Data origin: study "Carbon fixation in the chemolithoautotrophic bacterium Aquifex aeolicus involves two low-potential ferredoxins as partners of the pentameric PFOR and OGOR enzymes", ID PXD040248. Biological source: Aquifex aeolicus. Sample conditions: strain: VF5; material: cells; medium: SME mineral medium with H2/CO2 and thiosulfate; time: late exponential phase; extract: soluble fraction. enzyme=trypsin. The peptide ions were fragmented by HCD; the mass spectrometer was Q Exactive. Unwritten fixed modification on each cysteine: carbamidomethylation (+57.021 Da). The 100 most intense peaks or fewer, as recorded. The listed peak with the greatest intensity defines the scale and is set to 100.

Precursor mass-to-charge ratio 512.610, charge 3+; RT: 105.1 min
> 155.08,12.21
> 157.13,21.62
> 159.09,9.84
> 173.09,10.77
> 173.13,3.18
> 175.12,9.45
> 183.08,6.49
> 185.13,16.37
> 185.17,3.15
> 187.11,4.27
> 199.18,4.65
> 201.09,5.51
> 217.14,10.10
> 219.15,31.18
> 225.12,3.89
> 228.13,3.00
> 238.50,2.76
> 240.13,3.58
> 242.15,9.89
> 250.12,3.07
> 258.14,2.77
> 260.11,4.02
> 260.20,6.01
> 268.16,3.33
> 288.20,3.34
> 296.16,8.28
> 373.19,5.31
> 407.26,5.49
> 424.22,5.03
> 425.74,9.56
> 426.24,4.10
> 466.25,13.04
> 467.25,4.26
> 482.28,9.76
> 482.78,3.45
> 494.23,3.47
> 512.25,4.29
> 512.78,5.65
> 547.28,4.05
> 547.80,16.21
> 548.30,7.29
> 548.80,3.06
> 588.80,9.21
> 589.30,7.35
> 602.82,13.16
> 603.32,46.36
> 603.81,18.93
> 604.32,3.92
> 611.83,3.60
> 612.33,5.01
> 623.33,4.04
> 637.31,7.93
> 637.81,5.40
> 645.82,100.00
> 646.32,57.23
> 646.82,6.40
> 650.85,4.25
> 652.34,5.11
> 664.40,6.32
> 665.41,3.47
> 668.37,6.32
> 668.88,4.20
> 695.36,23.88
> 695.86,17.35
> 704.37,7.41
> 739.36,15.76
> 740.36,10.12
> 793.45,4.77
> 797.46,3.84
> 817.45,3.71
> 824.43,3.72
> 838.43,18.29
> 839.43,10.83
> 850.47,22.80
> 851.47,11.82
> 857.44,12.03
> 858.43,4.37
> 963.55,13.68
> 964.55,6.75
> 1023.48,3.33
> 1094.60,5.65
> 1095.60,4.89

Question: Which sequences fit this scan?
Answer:
1. EALQMLGEKEFLK | 99%

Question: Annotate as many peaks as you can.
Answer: 173.09 -> a2+; 183.08 -> b2-H2O+; 201.09 -> b2+; 260.20 -> y2+; 296.16 -> b3-H2O+; 373.19 -> internal LQM; 407.26 -> y3+; 424.22 -> b4-H2O+; 425.74 -> y7++; 426.24 -> y7++ isotope; 482.28 -> y8++; 482.78 -> y8++ isotope; 547.80 -> y9++; 548.30 -> y9++ isotope; 548.80 -> y9++ 2nd isotope; 602.82 -> y10-H2O++; 603.32 -> y10-NH3++; 603.81 -> y10-NH3++ isotope; 604.32 -> y10-NH3++ 2nd isotope; 611.83 -> y10++; 612.33 -> y10++ isotope; 664.40 -> y5+; 665.41 -> y5+ isotope; 668.37 -> y11++; 695.36 -> b12++; 695.86 -> b12++ isotope; 793.45 -> y6+; 850.47 -> y7+; 851.47 -> y7+ isotope; 963.55 -> y8+; 964.55 -> y8+ isotope; 1094.60 -> y9+; 1095.60 -> y9+ isotope

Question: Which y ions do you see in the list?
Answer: y2, y3, y5, y6, y7, y8, y9, y10 and y11.

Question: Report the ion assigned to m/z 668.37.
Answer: The peak at m/z 668.37 is assigned to y11++, which represents the last 11 residues (LQMLGEKEFLK), charge 2+.

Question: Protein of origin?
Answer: Methionine--tRNA ligase (metG, O67298), residues 461 to 473.

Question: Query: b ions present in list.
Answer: b2 and b12.